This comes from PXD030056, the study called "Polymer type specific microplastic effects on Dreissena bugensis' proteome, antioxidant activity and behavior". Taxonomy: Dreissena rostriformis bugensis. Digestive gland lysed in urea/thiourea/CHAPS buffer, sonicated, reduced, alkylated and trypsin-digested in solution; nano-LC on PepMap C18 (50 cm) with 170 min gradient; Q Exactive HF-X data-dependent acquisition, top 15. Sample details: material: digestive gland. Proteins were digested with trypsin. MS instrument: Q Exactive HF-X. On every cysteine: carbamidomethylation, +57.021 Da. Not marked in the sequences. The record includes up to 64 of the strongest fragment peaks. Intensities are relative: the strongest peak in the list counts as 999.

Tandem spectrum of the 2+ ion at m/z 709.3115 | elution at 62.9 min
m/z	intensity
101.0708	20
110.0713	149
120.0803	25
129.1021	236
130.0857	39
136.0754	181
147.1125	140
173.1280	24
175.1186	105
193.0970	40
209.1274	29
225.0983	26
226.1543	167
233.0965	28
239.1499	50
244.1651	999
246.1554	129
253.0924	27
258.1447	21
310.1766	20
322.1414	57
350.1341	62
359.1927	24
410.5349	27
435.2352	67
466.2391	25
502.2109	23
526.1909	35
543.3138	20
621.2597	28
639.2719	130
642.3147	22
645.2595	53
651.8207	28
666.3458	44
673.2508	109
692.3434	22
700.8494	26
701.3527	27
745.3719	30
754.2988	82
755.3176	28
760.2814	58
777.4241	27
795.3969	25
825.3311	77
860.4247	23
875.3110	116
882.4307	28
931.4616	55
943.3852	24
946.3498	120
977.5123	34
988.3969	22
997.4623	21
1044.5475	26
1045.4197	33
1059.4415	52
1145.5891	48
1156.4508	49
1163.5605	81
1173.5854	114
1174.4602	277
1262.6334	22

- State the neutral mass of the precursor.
  1416.608 Da. Working: subtract the proton mass 1.00728 from the m/z, then multiply by 2.

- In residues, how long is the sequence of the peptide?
  13 residues.

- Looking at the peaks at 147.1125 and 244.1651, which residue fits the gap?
  gap=97.0526; residue=proline (P); residue mass=97.0528

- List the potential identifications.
  [Acetyl]-SGYADHSDALDPK - 99%

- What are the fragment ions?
  244.1651 [y2]; 1174.4602 [b11]; 129.1021 [y1-H2O]; 136.0754 [imm. Y]; 226.1543 [y2-H2O]; 110.0713 [imm. H]; 147.1125 [y1]; 946.3498 [b9]; 875.3110 [b8]; 673.2508 [b6]; 350.1341 [b3]; 760.2814 [b7]; 322.1414 [a3]; 645.2595 [a6]; 1059.4415 [b10]; 1156.4508 [b11-H2O]; 130.0857 [y1-NH3]; 745.3719 [y7]; 882.4307 [y8]; 253.0924 [int(DH)]; 225.0983 [int(HS)]; 359.1927 [y3]; 997.4623 [y9]; 543.3138 [y5]
Probably mixed in: VRGEAEAFAIEAR (2+), giving 175.1186 [y1]; 246.1554 [y2]; 642.3147 [b6]; 777.4241 [y7]; 860.4247 [b8]; 931.4616 [b9]; 1044.5475 [b10]; 1163.5605 [y11]; 1173.5854 [b11]